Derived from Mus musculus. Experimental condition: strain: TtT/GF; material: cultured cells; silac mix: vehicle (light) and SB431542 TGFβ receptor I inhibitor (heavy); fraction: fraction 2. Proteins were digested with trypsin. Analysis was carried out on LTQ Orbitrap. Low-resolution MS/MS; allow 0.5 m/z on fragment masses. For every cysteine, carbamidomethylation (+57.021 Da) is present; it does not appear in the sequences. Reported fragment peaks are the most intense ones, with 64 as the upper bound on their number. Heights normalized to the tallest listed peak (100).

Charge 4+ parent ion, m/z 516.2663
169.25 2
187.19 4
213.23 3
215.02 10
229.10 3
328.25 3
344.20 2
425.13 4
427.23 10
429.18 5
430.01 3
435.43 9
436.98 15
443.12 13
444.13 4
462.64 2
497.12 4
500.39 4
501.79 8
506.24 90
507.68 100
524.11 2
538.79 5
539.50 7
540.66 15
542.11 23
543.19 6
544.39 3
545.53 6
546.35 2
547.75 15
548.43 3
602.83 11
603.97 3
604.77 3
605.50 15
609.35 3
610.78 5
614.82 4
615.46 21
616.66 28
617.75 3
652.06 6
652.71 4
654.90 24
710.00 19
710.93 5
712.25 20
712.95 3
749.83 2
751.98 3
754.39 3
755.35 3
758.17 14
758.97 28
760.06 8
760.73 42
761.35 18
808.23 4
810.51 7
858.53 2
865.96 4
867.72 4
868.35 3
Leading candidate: VDIDVPDVDVHGPDWHLK(+6.02)
Reliability: 99%
PTMs: a heavy SILAC label on K18
Calculated mass: 2061.0263 Da
Precursor error: +4.8 ppm
Share of listed intensity explained: 52%
Backbone bonds with an ion: 9 of 17
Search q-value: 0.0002
Source protein: AHNAK nucleoprotein (Ahnak, E9Q616)
Taxon: Mus musculus
Peak labels:
mz,ion
215.02,b2
328.25,b3
425.13,b4-H2O
427.23,b8^2
436.98,y11^3
443.12,b4
444.13,b4+i
507.68,y13^3
540.66,y14^3
542.11,b5
543.19,b5+i
547.75,y9^2
602.83,b11^2
605.50,y10^2
616.66,y16^3
654.90,y11^2
712.25,y12^2
754.39,b7
760.73,y13^2
810.51,y14^2
858.53,y7